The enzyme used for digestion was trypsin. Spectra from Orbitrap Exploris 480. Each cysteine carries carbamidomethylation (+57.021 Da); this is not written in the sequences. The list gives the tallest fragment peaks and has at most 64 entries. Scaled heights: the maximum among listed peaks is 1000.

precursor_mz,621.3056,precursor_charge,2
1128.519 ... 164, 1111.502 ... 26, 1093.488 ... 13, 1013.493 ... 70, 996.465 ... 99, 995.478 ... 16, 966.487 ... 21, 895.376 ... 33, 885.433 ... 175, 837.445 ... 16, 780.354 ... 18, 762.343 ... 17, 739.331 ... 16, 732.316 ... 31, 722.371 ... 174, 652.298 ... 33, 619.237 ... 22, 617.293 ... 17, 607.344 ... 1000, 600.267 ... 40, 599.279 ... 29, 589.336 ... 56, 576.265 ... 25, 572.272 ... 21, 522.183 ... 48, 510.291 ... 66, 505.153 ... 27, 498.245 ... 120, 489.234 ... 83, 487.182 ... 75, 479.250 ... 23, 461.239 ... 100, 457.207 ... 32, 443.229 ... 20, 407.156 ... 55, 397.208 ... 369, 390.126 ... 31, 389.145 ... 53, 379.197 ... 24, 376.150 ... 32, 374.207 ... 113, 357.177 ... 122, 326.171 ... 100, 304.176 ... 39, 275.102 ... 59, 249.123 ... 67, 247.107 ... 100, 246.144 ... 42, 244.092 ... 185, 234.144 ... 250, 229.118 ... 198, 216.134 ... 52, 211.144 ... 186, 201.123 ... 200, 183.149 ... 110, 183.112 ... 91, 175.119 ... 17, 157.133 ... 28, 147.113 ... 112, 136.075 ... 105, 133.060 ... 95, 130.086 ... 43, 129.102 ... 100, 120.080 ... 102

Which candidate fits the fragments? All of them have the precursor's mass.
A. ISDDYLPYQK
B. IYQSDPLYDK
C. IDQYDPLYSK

IDQYDPLYSK, listed as C.

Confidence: 0.99
Fragment assignments: 129.102 is y1-H2O, 130.086 is y1-NH3, 136.075 is Y immonium, 147.113 is y1, 183.149 is internal-PL-CO, 201.123 is a2, 211.144 is internal-PL, 216.134 is y2-H2O, 229.118 is b2, 234.144 is y2, 244.092 is internal-DQ, 304.176 is y5(2+), 326.171 is internal-DPL, 357.177 is b3, 374.207 is internal-PLY, 376.150 is internal-YDP, 379.197 is y3-H2O, 397.208 is y3, 407.156 is internal-DQY, 461.239 is internal-PLYS, 489.234 is internal-YDPL, 498.245 is y8-H2O(2+), 510.291 is y4, 522.183 is internal-DQYD, 589.336 is y5-H2O, 607.344 is y5, 722.371 is y6, 732.316 is b6, 885.433 is y7, 995.478 is y8-H2O, 996.465 is y8-NH3, 1013.493 is y8, 1111.502 is y9-NH3, 1128.519 is y9